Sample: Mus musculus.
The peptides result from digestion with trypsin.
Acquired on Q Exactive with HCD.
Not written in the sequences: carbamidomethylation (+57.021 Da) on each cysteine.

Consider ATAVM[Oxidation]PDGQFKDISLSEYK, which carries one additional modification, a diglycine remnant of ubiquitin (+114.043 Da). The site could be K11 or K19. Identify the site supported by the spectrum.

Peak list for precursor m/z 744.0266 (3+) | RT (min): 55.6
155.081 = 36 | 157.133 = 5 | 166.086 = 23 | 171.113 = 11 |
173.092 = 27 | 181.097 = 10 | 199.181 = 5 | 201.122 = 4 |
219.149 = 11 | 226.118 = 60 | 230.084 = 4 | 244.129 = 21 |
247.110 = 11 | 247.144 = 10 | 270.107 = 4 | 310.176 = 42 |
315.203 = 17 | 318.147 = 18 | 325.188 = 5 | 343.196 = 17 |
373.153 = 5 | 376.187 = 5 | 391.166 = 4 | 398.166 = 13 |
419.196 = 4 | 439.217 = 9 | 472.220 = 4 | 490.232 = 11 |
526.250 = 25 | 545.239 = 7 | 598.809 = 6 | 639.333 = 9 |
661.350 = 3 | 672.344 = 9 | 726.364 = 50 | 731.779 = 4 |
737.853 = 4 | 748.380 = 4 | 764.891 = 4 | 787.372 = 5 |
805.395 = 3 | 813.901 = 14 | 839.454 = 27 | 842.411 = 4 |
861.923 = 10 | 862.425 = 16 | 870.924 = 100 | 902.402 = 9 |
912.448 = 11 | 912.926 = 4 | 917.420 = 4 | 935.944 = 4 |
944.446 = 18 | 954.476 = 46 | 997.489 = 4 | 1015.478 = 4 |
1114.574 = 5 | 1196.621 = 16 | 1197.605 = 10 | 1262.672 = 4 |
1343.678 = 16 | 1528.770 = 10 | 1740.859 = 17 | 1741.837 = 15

The modified site is K11, giving ATAVM[Oxidation]PDGQFK[GG]DISLSEYK. Ion evidence (y2 at 310.176, y6 at 726.364 and y8 at 954.476) fits K11, not K19.

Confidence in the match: 99%
Ions assigned:
b2-H2O	155.081
int(AV)	171.113
b2	173.092
int(IS)	201.122
b3-H2O	226.118
b3	244.129
int(VM[Oxidation])	247.110
int(PDG)	270.107
y2	310.176
a4	315.203
int(AVM[Oxidation])	318.147
b4-H2O	325.188
b4	343.196
int(PDGQ)	398.166
int(TAVM[Oxidation])	419.196
y3	439.217
b5-H2O	472.220
b5	490.232
y4	526.250
int(PDGQF)	545.239
y9²⁺	598.809
y5	639.333
y10²⁺	672.344
y6	726.364
y12²⁺	764.891
b14-H2O²⁺	787.372
y7	839.454
y14-H2O²⁺	861.923
y14-H2O²⁺ isotope	862.425
y14²⁺	870.924
y15-CH4SO²⁺	912.448
y15²⁺	944.446
y8	954.476
y9	1196.621
y10	1343.678
y12	1528.770
y14	1740.859